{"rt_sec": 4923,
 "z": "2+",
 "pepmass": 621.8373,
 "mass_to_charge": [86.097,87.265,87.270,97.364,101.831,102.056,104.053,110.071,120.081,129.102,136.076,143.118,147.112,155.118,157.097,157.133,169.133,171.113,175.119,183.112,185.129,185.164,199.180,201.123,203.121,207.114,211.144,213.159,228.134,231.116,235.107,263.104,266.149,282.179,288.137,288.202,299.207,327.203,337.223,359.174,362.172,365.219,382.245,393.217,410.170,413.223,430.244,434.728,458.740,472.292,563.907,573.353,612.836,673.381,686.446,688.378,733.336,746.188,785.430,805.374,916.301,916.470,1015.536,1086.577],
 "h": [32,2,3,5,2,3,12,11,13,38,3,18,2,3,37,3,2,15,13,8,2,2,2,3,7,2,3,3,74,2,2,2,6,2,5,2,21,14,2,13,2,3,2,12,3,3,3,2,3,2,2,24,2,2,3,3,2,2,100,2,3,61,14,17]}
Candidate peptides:
1) GVAVMPDWVLR 0.99
Modifications: none; Elemental formula: C57H91N15O14S; Error: +0.8 ppm; Share of listed intensity explained: 79%; Cleavages seen: 8 of 10; Taxon: Paracoccus denitrificans; Precursor neutral mass: 1241.660 Da; Stretches of unproven order: G1-V2, W8-V9
Peak annotations: [(86.097, "imm L/I"), (104.053, "imm M"), (129.102, "a2"), (143.118, "int(VA-CO)"), (157.097, "b2"), (171.113, "int(VA)"), (175.119, "y1"), (185.164, "int(VL-CO)"), (203.121, "int(VM-CO)"), (213.159, "int(VL)"), (228.134, "b3"), (231.116, "int(VM)"), (288.202, "y2"), (299.207, "a4"), (327.203, "b4"), (393.217, "y6(2+)"), (458.740, "y7(2+)"), (573.353, "y4"), (612.836, "parent-H2O(2+)"), (688.378, "y5"), (785.430, "y6"), (916.470, "y7"), (1015.536, "y8"), (1086.577, "y9")]

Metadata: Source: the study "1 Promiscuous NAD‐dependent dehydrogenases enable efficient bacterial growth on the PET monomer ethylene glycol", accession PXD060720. The biological source of the sample is Paracoccus denitrificans SD1. Sample details: material: cells. The digesting enzyme was trypsin. Instrument = Orbitrap Exploris 480; fragmentation = HCD.